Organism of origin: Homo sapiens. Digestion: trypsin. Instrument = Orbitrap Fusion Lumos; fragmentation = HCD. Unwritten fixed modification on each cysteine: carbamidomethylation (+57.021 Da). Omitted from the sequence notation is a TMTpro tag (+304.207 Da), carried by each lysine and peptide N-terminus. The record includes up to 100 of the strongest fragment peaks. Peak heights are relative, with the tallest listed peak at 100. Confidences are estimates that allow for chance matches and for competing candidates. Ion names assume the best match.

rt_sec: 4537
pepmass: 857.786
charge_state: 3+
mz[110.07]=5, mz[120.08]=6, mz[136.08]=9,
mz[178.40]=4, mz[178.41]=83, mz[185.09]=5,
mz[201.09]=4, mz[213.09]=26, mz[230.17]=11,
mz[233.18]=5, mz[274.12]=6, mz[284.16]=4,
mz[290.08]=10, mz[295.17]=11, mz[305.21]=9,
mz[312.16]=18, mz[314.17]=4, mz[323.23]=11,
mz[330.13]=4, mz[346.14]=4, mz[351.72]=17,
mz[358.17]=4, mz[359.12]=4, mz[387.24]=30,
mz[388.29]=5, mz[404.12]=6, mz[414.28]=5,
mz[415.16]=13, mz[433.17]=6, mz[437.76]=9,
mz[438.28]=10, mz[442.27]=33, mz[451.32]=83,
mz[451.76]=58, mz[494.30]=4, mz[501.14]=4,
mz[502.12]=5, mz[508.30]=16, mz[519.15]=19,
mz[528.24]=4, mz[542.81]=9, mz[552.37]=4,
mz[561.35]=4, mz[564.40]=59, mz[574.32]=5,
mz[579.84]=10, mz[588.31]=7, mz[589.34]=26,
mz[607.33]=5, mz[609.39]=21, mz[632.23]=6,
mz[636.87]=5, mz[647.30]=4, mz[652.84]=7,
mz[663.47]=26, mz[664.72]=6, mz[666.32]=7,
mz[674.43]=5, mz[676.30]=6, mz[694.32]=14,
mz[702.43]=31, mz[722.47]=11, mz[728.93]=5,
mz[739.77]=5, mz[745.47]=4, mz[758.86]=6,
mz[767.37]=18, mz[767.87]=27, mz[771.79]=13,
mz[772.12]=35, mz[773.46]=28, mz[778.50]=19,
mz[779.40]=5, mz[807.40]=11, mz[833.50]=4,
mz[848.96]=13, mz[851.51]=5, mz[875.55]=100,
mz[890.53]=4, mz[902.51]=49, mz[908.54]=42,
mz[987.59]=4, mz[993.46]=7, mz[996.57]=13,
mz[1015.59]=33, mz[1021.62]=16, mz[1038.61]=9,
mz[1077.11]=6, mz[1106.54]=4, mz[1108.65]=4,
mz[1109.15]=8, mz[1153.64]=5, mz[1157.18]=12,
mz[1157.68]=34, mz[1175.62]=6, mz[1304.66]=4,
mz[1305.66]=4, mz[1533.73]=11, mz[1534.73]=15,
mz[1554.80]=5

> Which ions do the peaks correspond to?
451.32: y1; 564.40: y2; 663.47: y3; 778.50: y4; 875.55: y5; 438.28: y5^2+; 1038.61: y6; 1153.64: y7; 442.27: b1; 589.34: b2; 295.17: b2^2+; 702.43: b3; 351.72: b3^2+; 773.46: b4; 387.24: b4^2+; 902.51: b5; 451.76: b5^2+; 1015.59: b6; 508.30: b6^2+; 1175.62: b7; 588.31: b7^2+; 1304.66: b8; 652.84: b8^2+; 1533.73: b10; 767.37: b10^2+; 758.86: b10-NH3^2+; 414.28: a1; 561.35: a2; 674.43: a3; 745.47: a4; 987.59: a6; 185.09: internal-PD-CO; 201.09: internal-AE; 213.09: internal-PD; 274.12: internal-LC; 290.08: internal-CE; 312.16: internal-PDV; 314.17: internal-LAE; 359.12: internal-END; 404.12: internal-CEN; 519.15: internal-CEND; 110.07: imm. H; 120.08: imm. F; 136.08: imm. Y; 305.21: whole tag; 767.87: b10^2+ isotope; 1305.66: b8 isotope; 1534.73: b10 isotope

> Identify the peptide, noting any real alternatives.
HFLAELCENDYPDVLK, probability 99%

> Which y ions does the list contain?
y1, y2, y3, y4, y5, y6 and y7.

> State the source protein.
Protein diaphanous homolog 1 (DIAPH1, O60610), residues 1021 to 1036.

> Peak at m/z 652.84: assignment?
Peak m/z 652.84 -> b8^2+: the first 8 residues (HFLAELCE), charge 2+.